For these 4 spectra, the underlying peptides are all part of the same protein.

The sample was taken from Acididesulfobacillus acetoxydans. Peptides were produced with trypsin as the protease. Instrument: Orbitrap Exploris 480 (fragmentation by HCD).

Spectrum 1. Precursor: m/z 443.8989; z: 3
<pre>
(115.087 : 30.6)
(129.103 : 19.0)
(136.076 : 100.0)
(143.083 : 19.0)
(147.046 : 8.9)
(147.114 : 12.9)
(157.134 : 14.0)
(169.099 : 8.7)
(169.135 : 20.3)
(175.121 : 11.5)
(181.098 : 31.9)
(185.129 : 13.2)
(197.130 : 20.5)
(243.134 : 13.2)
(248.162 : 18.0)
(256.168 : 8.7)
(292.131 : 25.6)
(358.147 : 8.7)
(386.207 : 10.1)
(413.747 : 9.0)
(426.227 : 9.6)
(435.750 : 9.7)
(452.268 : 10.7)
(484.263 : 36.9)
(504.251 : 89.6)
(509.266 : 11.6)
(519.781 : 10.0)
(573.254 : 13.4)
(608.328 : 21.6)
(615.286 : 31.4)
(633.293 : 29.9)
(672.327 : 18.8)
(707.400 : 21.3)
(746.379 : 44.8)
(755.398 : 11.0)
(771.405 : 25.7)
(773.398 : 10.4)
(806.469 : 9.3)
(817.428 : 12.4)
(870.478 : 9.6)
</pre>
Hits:
1) YQAPVVVM[Oxidation]HNR (prob. 99%)
Ion assignments: 136.076 immonium Y | 175.121 y(1) | 292.131 b(2) | 386.207 y(6)++ | 426.227 y(3) | 452.268 y(8)-CH4SO++ | 484.263 y(8)++ | 519.781 y(9)++ | 573.254 y(4) | 608.328 y(5)-CH4SO | 672.327 y(5) | 707.400 y(6)-CH4SO | 771.405 y(6) | 806.469 y(7)-CH4SO | 870.478 y(7)

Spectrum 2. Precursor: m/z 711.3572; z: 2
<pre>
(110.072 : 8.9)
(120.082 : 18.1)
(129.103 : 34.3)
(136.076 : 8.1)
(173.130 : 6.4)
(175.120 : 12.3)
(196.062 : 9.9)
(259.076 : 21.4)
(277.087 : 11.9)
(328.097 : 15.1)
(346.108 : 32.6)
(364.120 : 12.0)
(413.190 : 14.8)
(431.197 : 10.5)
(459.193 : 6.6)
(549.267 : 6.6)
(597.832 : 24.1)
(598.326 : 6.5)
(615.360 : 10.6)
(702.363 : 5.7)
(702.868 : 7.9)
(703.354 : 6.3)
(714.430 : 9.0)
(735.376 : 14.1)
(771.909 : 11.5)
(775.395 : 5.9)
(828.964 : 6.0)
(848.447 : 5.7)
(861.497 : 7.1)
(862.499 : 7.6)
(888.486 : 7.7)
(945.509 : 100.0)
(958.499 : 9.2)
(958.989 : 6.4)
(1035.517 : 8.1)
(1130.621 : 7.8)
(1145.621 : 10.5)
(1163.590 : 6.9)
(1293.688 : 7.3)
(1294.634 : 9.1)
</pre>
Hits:
1) EM[Oxidation]SIPLSVDTWK (prob. 99%)
Ion assignments: 129.103 y(1)-H2O | 259.076 b(2)-H2O | 277.087 b(2) | 346.108 b(3)-H2O | 364.120 b(3) | 459.193 b(4)-H2O | 549.267 y(4) | 702.363 p-H2O++ | 702.868 p-H2O++ isotope | 735.376 y(6) | 848.447 y(7) | 945.509 y(8) | 1145.621 y(10)

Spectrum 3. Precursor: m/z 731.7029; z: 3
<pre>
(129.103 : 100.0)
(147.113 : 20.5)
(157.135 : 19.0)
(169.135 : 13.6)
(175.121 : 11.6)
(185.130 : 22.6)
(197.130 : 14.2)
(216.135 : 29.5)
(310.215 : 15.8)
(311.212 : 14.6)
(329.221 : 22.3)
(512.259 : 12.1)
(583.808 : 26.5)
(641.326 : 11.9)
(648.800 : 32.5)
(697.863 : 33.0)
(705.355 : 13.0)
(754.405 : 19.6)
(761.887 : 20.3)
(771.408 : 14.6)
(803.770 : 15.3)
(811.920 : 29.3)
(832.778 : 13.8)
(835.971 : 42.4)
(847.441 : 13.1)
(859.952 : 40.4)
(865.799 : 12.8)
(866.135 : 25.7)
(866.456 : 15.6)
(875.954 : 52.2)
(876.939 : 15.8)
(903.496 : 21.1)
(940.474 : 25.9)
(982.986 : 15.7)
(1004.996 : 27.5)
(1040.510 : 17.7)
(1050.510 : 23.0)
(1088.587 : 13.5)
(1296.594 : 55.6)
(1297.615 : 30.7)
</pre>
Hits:
1) LAEEGADILDIGGESTRPGHR (prob. 99%)
Ion assignments: 157.135 a(2) | 175.121 y(1) | 185.130 b(2) | 583.808 y(11)++ | 641.326 y(12)++ | 697.863 y(13)++ | 754.405 y(14)++ | 811.920 y(15)++ | 847.441 y(16)++ | 875.954 y(17)++ | 940.474 y(18)++ | 1004.996 y(19)++ | 1040.510 y(20)++

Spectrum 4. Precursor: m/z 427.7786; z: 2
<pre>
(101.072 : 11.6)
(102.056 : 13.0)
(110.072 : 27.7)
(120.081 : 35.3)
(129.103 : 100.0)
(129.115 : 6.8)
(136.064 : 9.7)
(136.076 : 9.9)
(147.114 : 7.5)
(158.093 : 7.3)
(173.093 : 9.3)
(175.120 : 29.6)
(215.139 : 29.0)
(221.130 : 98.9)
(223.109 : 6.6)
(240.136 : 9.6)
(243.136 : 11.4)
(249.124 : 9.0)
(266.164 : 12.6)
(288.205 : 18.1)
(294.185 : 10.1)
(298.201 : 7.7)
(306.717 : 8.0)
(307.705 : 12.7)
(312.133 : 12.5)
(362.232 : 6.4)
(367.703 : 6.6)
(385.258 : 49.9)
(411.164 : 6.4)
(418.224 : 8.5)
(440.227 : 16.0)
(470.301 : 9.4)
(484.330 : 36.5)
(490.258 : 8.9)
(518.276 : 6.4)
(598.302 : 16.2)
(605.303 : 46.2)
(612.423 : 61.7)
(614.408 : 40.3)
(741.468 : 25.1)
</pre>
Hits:
1) LEKVPLR (prob. 99%)
Ion assignments: 102.056 immonium E | 129.115 immonium R | 158.093 y(1)-NH3 | 175.120 y(1) | 215.139 a(2) | 243.136 b(2) | 288.205 y(2) | 298.201 y(5)-NH3++ | 306.717 y(5)++ | 362.232 y(6)-H2O++ | 385.258 y(3) | 470.301 b(4) | 484.330 y(4) | 612.423 y(5) | 741.468 y(6)

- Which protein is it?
  Dihydropteroate synthase (DEACI_0549, A0A8S0Y1S9).

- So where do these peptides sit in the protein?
  LEKVPLR (45-51), LAEEGADILDIGGESTRPGHR (173-193), EMSIPLSVDTWK (214-225), YQAPVVVMHNR (259-269).

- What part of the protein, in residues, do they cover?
  They cover 13% of the protein, 51 of its 404 residues.